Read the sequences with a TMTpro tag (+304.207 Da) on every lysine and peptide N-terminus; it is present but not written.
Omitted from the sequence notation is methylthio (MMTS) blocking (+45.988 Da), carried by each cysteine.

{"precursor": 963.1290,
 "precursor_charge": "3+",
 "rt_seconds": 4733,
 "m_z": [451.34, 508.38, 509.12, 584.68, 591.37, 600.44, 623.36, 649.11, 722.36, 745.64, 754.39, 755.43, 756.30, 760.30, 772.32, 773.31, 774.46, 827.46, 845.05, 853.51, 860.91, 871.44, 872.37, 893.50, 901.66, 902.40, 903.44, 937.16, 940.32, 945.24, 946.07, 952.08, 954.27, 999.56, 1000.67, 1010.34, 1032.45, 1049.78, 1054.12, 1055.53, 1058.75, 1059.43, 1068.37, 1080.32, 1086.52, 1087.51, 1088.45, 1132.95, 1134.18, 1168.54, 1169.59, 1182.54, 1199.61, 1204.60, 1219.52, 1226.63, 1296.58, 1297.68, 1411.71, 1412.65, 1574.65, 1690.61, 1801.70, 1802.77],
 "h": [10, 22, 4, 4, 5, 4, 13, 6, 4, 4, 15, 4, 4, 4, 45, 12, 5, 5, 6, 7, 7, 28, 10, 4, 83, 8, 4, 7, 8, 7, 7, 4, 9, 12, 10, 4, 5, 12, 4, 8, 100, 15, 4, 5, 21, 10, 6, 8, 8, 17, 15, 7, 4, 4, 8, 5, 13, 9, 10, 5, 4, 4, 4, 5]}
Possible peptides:
1) TGGAYGEDLGADYNLSQVCDGK	0.99
Calculated monoisotopic mass: 2886.3661 Da
Precursor mass error: -0.3 ppm
Backbone bonds with an ion: 16 of 21
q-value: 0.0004
From protein: Fatty acid synthase (FASN, P49327)
Position in protein: 2450-2471
Neutral mass: 2886.365 Da
Order not fixed by the main ion series: T1-A4, G6-E7, G10-A11
Ions assigned:
451.34 → y1
508.38 → y2
591.37 → b4
600.44 → y8 2+
623.36 → y3
754.39 → b5
772.32 → y4
773.31 → y4 M+1
845.05 → b14 2+
853.51 → y5-H2O
871.44 → y5
872.37 → y5 M+1
901.66 → b15 2+
940.32 → b7
999.56 → y6
1049.78 → b18-H2O 2+
1055.53 → b8
1058.75 → b18 2+
1086.52 → y7
1087.51 → y7 M+1
1132.95 → b19 2+
1168.54 → b9
1169.59 → b9 M+1
1182.54 → y8-NH3
1199.61 → y8
1296.58 → b11
1297.68 → b11 M+1
1411.71 → b12
1412.65 → b12 M+1
1574.65 → b13
1801.70 → b15
1802.77 → b15 M+1

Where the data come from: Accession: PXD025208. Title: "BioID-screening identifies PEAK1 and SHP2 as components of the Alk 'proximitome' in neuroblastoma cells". Organism: Homo sapiens. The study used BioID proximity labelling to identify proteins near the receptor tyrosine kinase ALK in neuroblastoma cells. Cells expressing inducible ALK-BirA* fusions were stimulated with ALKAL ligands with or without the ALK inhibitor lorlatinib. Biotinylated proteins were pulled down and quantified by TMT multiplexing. Digestion protease: trypsin. Acquired on Orbitrap Fusion Lumos with CID. Fragment m/z values are accurate only to about 0.5.